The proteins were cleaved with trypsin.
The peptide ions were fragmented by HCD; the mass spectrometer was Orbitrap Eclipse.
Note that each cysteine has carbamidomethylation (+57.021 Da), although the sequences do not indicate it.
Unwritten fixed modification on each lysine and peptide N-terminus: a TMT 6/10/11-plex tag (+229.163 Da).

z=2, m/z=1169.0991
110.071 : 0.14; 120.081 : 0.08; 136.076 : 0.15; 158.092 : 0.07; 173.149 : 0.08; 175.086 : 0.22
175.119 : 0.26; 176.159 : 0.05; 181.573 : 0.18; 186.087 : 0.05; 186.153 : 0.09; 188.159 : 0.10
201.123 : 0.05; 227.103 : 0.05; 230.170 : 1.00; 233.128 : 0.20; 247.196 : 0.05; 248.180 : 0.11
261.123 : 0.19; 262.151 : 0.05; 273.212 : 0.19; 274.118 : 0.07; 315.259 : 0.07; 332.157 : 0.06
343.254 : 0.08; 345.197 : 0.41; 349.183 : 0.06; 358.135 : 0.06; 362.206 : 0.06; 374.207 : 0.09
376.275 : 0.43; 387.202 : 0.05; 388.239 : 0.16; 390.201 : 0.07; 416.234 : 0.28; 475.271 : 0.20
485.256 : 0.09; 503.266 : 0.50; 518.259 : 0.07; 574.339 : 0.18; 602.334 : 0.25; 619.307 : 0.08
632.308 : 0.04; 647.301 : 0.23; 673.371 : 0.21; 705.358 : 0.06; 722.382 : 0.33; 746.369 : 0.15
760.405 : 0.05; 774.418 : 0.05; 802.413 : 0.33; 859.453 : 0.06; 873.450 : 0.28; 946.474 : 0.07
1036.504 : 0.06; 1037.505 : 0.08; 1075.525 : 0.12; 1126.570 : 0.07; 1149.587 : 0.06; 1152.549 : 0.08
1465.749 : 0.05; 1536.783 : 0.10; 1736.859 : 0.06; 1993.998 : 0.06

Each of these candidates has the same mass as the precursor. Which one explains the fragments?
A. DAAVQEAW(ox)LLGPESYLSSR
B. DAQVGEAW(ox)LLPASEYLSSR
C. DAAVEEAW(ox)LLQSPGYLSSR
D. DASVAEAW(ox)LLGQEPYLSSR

The answer is D.

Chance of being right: 0.90
Labelled peaks: 175.12 = y1 | 262.15 = y2 | 349.18 = y3 | 722.38 = y6 | 1036.50 = y9 | 1149.59 = y10 | 345.20 = b1 | 416.23 = b2 | 503.27 = b3 | 602.33 = b4 | 673.37 = b5 | 802.41 = b6 | 873.45 = b7 | 1075.53 = b8 | 158.09 = y1-NH3 | 332.16 = y3-NH3 | 705.36 = y6-NH3 | 485.26 = b3-H2O | 388.24 = a2 | 475.27 = a3 | 574.34 = a4 | 774.42 = a6 | 186.09 = int. GQ | 201.12 = int. LS | 227.10 = int. EP | 233.13 = int. PY-CO | 261.12 = int. PY | 274.12 = int. AW(ox) | 374.21 = int. PYL | 387.20 = int. AW(ox)L | 136.08 = immonium Y | 230.17 = tag ion | 1037.51 = y9 13C